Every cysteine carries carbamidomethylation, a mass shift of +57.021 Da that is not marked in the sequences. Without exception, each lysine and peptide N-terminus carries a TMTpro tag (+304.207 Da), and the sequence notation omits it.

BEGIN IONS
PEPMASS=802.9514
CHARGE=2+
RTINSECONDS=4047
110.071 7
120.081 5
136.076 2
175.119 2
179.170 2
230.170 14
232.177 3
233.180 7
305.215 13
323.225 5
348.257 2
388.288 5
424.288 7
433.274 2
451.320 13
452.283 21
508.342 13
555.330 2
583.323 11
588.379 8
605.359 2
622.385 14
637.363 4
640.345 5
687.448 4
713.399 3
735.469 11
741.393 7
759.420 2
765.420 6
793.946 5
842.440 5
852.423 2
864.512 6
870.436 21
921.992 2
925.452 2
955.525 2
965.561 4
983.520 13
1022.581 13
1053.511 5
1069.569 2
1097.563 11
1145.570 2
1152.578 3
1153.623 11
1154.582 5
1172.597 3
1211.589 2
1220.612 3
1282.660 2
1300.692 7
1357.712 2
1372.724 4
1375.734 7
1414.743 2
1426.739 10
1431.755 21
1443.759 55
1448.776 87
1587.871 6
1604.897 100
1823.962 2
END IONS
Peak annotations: 451.32 = y1, 508.34 = y2, 622.39 = y3, 735.47 = y4, 864.51 = y5, 965.56 = y6, 1022.58 = y7, 1153.62 = y8, 452.28 = b1, 583.32 = b2, 640.35 = b3, 741.39 = b4, 870.44 = b5, 983.52 = b6, 1097.56 = b7, 1154.58 = b8, 605.36 = y3-17, 852.42 = b5-18, 424.29 = a1, 555.33 = a2, 713.40 = a4, 842.44 = a5, 955.53 = a6, 1069.57 = a7, 793.95 = prec-18(2+), 1604.90 = prec, 120.08 = F immonium, 305.22 = tag ion
Interpretation: FMGTELNGK
Est. probability: 99%
Calculated monoisotopic mass: 1603.8889 Da
Matched intensity: 52%
Protein's organism: Rattus norvegicus
Neutral mass: 1603.888 Da

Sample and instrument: The analysed material came from Rattus norvegicus. The sample: material: hippocampus; time: young adult (8 weeks old at start); tmt mix: ethanol gavage and water gavage rats; fraction: 12. The digest was prepared with trypsin. Note that the instrument was Q Exactive HF.